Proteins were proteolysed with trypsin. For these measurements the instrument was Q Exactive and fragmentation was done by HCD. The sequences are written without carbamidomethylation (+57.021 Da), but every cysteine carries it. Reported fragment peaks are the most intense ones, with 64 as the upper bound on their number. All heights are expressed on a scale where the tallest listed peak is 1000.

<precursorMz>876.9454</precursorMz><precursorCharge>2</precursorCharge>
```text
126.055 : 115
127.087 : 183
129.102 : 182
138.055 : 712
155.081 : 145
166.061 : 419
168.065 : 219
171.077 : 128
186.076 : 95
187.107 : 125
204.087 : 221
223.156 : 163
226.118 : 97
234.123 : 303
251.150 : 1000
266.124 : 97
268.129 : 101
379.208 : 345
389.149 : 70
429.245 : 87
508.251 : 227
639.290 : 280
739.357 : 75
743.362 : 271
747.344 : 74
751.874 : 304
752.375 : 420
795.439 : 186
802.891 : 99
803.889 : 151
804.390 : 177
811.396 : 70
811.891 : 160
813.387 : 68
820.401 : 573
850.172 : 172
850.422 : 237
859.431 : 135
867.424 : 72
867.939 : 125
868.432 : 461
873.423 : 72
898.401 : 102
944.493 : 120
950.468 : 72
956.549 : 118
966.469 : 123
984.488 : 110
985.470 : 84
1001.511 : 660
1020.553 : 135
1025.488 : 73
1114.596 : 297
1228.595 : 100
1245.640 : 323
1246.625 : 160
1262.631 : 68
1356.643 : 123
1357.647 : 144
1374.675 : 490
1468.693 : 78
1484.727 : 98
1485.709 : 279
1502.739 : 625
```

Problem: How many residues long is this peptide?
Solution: 15 residues long.

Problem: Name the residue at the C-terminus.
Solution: Lysine, symbol K.

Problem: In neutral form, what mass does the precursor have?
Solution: With 1.00728 as the proton mass, (m/z − 1.00728) × 2 = 1751.876 Da.

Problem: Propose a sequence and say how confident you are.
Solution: {"IHQEMIGGLRNNNEK": "almost certain"}

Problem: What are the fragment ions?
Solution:
y1-18 129.102
a2 223.156
b2 251.150
internal-HQ 266.124
b3 379.208
internal-QEM 389.149
b4 508.251
b5 639.290
y13-17(2+) 743.362
y13(2+) 751.874
b6 752.375
b14(2+) 803.889
b14(2+) iso1 804.390
y14-18(2+) 811.396
y14-17(2+) 811.891
y14(2+) 820.401
parent-18(2+) 867.939
parent-17(2+) 868.432
y8 944.493
y9-17 984.488
y9 1001.511
y10 1114.596
y11 1245.640
y12-17 1357.647
y12 1374.675
y13-18 1484.727
y13-17 1485.709
y13 1502.739

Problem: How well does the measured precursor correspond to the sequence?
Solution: The error is +1.5 ppm relative to the theoretical m/z of 876.9441.